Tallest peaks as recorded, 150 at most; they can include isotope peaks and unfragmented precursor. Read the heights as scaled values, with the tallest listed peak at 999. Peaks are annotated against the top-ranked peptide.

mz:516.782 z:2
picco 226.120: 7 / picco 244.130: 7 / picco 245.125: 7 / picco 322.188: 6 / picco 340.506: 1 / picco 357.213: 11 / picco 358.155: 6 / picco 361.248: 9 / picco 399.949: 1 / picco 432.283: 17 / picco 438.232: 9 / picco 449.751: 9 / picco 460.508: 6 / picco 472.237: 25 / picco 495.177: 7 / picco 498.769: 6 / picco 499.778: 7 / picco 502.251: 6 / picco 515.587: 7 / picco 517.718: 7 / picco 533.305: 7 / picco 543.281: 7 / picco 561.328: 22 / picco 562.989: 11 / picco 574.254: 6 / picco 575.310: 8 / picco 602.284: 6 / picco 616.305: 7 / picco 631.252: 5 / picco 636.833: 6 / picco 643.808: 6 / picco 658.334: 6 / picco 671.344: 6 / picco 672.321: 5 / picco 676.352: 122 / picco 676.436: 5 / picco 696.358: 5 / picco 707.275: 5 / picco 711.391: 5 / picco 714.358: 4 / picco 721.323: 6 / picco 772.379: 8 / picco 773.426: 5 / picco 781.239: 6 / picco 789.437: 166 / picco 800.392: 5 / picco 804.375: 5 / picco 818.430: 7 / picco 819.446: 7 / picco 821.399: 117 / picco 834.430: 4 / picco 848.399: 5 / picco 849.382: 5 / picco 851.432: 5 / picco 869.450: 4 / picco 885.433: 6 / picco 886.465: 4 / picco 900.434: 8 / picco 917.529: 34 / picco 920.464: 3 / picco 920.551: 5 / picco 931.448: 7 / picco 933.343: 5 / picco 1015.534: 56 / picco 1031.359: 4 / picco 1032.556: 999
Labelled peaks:
parent: 1032.556
y6: 789.437
y5: 676.352
y7: 917.529
b4: 472.237
y4: 561.328
y3: 432.283
b3: 357.213
y2: 361.248
b2: 244.130
b2-H2O: 226.120
b6: 672.321
Best hit: DKLDEAK(hib)K, 85%
Modifications: hydroxyisobutyrylation on K7
Source protein: V-type proton ATPase subunit G 3 (Atp6v1g3, Q8BMC1)
Location: 20-27
Species: Mus musculus

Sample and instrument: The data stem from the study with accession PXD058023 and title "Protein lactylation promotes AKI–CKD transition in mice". The sample originates from Mus musculus. Recorded for this sample: material: kidney. Proteins were cut into peptides with trypsin. The spectra were recorded on timsTOF Pro. Note that fragments of known charge are reported as if singly charged.